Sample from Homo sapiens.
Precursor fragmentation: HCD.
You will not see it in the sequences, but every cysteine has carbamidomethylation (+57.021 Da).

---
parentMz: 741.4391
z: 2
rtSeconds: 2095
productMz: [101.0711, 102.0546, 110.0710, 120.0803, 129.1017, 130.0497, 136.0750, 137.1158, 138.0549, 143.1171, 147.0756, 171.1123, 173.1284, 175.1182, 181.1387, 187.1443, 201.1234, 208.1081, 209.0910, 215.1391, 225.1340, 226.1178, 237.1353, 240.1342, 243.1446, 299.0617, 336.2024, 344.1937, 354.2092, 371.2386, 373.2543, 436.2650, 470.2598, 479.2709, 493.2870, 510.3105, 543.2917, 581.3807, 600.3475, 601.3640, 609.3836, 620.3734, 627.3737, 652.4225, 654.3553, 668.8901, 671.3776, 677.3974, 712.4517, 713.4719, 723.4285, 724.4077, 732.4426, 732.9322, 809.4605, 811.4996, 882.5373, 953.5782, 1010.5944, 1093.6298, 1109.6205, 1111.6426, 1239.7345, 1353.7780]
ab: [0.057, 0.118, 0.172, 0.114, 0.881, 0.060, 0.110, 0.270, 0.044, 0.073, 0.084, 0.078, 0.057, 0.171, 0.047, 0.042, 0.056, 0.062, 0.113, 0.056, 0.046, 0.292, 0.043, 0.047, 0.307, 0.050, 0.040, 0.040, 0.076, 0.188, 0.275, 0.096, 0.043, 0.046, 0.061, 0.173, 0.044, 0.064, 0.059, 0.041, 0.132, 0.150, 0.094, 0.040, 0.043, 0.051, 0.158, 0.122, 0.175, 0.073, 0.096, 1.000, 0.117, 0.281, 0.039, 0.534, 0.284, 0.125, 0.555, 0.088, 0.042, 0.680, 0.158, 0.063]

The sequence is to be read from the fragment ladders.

The uncharged mass of the precursor at m/z 741.4391 (2+) is 1480.864 Da.

Take water plus a proton (19.018) as the start and read the y series from the C-terminus:
y1 175.1182: +156.1004 = R
y3 373.2543: +198.1361 = tentatively V + V
y5 601.3640: +228.1097 = perhaps D + L/I, or E + V, or M + P (order unknown)
y7 811.4996: +210.1356 = perhaps L/I + P (order unknown)
y8 882.5373: +71.0377 = A
y9 953.5782: +71.0409 = A
y10 1010.5944: +57.0162 = G
y11 1111.6426: +101.0482 = T
y12 1239.7345: +128.0919 = K
y13 1353.7780: +114.0435 = N
How far from the last y ion to MH+? 128.09 = K

The b series goes from the N-terminus, and its starting value is a proton (1.007):
b2 243.1446: +242.1373 = perhaps E + L/I, or K + N (order unknown)
b3 371.2386: +128.0940 = K
b 600.3475: +229.1089 = perhaps Q + T (order unknown)
b 671.3776: +71.0301 = A
b 1109.6205: +438.2429 = a stretch of undetermined residues
MH+ less water exceeds the last b ion by 354.24, corresponding to a stretch of undetermined residues

Putting the steps together: KNKTGAA[210.1356 Da][228.1097 Da][198.1361 Da]R. This is not a full sequence.

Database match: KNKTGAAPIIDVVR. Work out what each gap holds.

The gap of 210.1356 is PI, calculated 210.137.
The gap of 228.1097 is ID, calculated 228.111.
The gap of 198.1361 is VV, calculated 198.137.
Calculated mass 1480.873 Da; observed 1480.864 Da.

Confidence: 99%
What each peak is: 175.1182 = y1, 225.1340 = b2-18, 226.1178 = b2-17, 240.1342 = int(AAP), 243.1446 = b2, 344.1937 = int(NKT), 354.2092 = b3-17, 371.2386 = b3, 373.2543 = y3, 600.3475 = b6, 601.3640 = y5, 620.3734 = y12^2+, 654.3553 = b7-17, 671.3776 = b7, 677.3974 = y13^2+, 732.4426 = parent-18^2+, 732.9322 = parent-17^2+, 811.4996 = y7, 882.5373 = y8, 953.5782 = y9, 1010.5944 = y10, 1093.6298 = y11-18, 1109.6205 = b11, 1111.6426 = y11, 1239.7345 = y12, 1353.7780 = y13